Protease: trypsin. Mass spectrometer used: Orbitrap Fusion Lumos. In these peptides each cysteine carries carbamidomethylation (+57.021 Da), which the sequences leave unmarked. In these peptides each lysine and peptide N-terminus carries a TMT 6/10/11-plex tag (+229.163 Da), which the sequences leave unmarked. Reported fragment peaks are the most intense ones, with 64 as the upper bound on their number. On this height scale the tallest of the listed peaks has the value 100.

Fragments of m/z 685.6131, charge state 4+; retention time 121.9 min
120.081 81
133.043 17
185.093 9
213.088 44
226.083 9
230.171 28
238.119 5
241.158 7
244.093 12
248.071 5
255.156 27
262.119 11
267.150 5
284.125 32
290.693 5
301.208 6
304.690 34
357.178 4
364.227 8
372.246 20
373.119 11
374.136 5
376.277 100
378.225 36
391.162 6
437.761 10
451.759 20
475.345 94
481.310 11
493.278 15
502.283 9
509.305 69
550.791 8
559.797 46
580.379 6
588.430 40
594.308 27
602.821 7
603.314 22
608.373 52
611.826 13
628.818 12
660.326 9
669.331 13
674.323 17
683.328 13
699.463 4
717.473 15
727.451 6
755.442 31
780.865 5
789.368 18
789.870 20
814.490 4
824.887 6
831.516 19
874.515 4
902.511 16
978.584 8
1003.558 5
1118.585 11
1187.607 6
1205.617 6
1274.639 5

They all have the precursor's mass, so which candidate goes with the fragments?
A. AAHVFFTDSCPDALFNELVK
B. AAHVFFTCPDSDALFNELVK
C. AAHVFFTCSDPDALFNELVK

(A)
b and y ions matched in the spectrum: 25 for A, 20 for B and 21 for C.

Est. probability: 99%
Peak identities:
mz,ion
120.081,immonium F
133.043,immonium C(cam)
185.093,internal PD-CO
213.088,internal PD
226.083,internal NE-H2O
230.171,whole tag
244.093,internal NE
248.071,internal SC
255.156,b3^2+
262.119,internal FN
284.125,internal PDA
301.208,b1
304.690,b4^2+
357.178,internal NEL
372.246,b2
373.119,internal CPD
376.277,y1
378.225,b5^2+
391.162,internal FNE
451.759,b6^2+
475.345,y2
481.310,a3
493.278,b7-H2O^2+
502.283,b7^2+
509.305,b3
550.791,b8-H2O^2+
559.797,b8^2+
580.379,a4
588.430,y3
594.308,b9-H2O^2+
603.314,b9^2+
608.373,b4
674.323,b10-H2O^2+
683.328,b10^2+
699.463,y4-H2O
717.473,y4
727.451,a5
755.442,b5
789.368,b12^2+
789.870,b12^2+ isotope
814.490,y5-NH3
824.887,b13^2+
831.516,y5
874.515,a6
902.511,b6
978.584,y6
1003.558,b7
1118.585,b8
1187.607,b9-H2O
1205.617,b9